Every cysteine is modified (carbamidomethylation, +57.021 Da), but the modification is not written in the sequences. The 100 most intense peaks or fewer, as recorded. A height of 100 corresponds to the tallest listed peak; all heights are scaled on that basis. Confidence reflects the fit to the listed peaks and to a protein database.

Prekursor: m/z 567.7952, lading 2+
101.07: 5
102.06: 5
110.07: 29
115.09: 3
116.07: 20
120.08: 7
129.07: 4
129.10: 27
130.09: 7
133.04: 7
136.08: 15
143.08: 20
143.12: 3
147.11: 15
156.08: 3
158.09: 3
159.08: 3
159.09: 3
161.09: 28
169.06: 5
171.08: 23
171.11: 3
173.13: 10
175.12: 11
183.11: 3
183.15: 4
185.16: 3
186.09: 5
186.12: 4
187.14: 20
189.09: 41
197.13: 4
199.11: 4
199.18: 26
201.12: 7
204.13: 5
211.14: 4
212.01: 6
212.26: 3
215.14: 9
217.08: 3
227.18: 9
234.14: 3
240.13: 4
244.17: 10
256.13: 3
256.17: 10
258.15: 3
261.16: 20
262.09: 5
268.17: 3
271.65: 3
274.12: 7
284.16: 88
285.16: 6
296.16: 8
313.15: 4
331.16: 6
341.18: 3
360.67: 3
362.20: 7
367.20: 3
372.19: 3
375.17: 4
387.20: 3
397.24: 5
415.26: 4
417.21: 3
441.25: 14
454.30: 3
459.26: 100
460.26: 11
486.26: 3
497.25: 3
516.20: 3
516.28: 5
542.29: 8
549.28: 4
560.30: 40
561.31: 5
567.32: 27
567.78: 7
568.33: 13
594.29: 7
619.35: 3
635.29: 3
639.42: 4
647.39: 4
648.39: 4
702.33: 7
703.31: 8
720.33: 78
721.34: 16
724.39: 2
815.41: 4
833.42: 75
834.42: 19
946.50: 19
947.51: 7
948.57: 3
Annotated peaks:
  147.11 y1
  204.13 y2
  261.16 y3
  362.20 y4
  459.26 y5
  560.30 y6
  720.33 y7
  360.67 y7++
  833.42 y8
  417.21 y8++
  946.50 y9
  189.09 b2
  415.26 b4
  129.10 y1-H2O
  130.09 y1-NH3
  186.12 y2-H2O
  441.25 y5-H2O
  542.29 y6-H2O
  271.65 y6-H2O++
  702.33 y7-H2O
  703.31 y7-NH3
  815.41 y8-H2O
  171.08 b2-H2O
  284.16 b3-H2O
  397.24 b4-H2O
  161.09 a2
  159.08 internal TG
  171.11 internal TP-CO
  187.14 internal TI-CO
  197.13 internal TI-H2O
  199.11 internal TP
  199.18 internal IL-CO
  215.14 internal TI
  227.18 internal IL
  262.09 internal CT
  274.12 internal LC
  313.15 internal PTGG
  375.17 internal LCT
  387.20 internal ILC
  133.04 imm C(cam)
  285.16 b3-H2O iso1
  460.26 y5 iso1
  561.31 y6 iso1
  721.34 y7 iso1
  834.42 y8 iso1
  947.51 y9 iso1
Leading candidate: STILCTPTGGK
Posterior probability: 0.99
Not ruled out: n/a
Mods: only the fixed ones
Chemical formula: C47H83N13O17S
Theoretical neutral mass: 1133.5751 Da
Mass error: +0.7 ppm
Cleavages seen: 9 of 10
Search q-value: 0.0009
Protein: Small ribosomal subunit protein eS27A (RPS27A, P35997)
Protein positions: 60-70
Neutral mass: 1133.576 Da
Peptide ends: one end was not made by the enzyme

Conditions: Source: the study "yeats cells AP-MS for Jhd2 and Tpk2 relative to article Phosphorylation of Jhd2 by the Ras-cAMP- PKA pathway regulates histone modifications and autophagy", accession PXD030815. The biological material was derived from Saccharomyces cerevisiae. Sample conditions: material: affinity-purified protein complexes from cell lysate; medium: YPD rich medium; time: grown to OD600 1.0; extract: anti-FLAG or IgG bead affinity purification, on-bead trypsin digest. The proteins underwent trypsin digestion. Instrument = Q Exactive HF; fragmentation = HCD.